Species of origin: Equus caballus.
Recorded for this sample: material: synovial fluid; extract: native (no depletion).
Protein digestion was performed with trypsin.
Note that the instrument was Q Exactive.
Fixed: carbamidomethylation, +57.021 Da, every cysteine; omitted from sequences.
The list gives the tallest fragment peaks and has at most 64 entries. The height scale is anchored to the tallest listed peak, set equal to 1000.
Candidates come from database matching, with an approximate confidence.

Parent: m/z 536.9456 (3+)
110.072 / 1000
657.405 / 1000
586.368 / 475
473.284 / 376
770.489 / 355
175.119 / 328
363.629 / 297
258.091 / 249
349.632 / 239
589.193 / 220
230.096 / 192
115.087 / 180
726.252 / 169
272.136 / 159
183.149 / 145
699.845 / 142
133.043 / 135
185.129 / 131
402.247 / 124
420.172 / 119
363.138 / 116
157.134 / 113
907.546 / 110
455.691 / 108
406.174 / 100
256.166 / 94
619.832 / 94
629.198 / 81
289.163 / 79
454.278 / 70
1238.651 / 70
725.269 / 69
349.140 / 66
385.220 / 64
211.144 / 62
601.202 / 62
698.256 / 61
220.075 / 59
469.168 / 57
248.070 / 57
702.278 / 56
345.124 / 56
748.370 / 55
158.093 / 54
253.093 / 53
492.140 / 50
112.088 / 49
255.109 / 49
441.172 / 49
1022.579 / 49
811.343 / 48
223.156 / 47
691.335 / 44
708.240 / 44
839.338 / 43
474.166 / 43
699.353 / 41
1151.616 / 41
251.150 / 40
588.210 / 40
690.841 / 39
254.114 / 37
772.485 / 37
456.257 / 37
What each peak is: 175.12 = y1+ +R, 289.16 = y2+ +N, 402.25 = y3+ +L, 473.28 = y4+ +A, 586.37 = y5+ +L, 657.41 = y6+ +A, 770.49 = y7+ +L, 907.55 = y8+ +H, 454.28 = y8++, 1022.58 = y9+ +N(deam), 1151.62 = y10+ +E, 1238.65 = y11+ +S, 619.83 = y11++, 699.85 = y12++ +C, 748.37 = y13++ +P, 211.14 = b2+ +LP, 702.28 = b6+, 839.34 = b7+ +H, 420.17 = b7++, 158.09 = y1-NH3+, 272.14 = y2-NH3+, 385.22 = y3-NH3+, 456.26 = y4-NH3+, 690.84 = y12-H2O++, 691.34 = y12-NH3++, 183.15 = a2+, 811.34 = a7+, 157.13 = int. LA-CO, 185.13 = int. LA, 220.08 = int. CS-CO, 223.16 = int. HL-CO, 230.10 = int. PC-CO, 248.07 = int. CS, 251.15 = int. HL, 253.09 = int. N(deam)H, 256.17 = int. ALA, 258.09 = int. PC, 345.12 = int. PCS, 469.17 = int. SEN(deam)H, 474.17 = int. PCSE, 492.14 = int. CSEN(deam), 589.19 = int. PCSEN(deam), 726.25 = int. PCSEN(deam)H, 110.07 = immonium H, 112.09 = immonium R-NH3, 133.04 = immonium C(cam)
Assignment: LPCSEN(deam)HLALALNR, 99%
Molecular formula: C68H113N21O22S
Theoretical neutral mass: 1607.8090 Da
Matched intensity: 81%
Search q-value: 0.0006
Taxon: Equus caballus
Stretches of unproven order: none